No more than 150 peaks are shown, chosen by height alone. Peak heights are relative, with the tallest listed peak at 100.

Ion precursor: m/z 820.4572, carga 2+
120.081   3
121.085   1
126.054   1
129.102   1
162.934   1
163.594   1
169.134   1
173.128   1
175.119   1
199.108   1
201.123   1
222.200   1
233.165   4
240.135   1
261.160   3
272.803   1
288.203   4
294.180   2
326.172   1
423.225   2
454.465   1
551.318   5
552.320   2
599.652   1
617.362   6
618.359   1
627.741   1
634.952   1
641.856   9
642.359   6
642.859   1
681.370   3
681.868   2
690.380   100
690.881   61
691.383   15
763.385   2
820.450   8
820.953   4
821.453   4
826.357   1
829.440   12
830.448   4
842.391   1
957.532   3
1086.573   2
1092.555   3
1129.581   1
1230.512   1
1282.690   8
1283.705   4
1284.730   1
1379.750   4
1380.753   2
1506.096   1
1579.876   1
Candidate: FLPPVEKPDLSELR
Match confidence: 0.99
Calculated monoisotopic mass: 1638.8981 Da
Matched intensity: 91%
Bond coverage: 8 of 13
Species: Homo sapiens
Precursor neutral mass: 1638.900 Da
Order not shown by the fragments: F1-L2, P4-V5, P8-D9, L10-E12
Fragment assignments:
ion	m/z
Imm-F	120.081
Imm-F isotope	121.085
internal-LS-CO	173.128
y1	175.119
internal-LS	201.123
a2	233.165
b2	261.160
y2	288.203
internal-PPV	294.180
internal-PVE	326.172
internal-PPVE	423.225
internal-PPVEK	551.318
internal-PPVEK isotope	552.320
y5	617.362
y11^2+	641.856
y11^2+ isotope	642.359
y11^2+ 2nd isotope	642.859
y12-H2O^2+	681.370
y12-H2O^2+ isotope	681.868
y12^2+	690.380
y12^2+ isotope	690.881
y12^2+ 2nd isotope	691.383
parent^2+	820.450
parent^2+ isotope	820.953
parent^2+ 2nd isotope	821.453
y7	829.440
y7 isotope	830.448
y8	957.532
y9	1086.573
y11	1282.690
y12	1379.750
y12 isotope	1380.753

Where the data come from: The sample was prepared from Homo sapiens. The fragments were produced by HCD.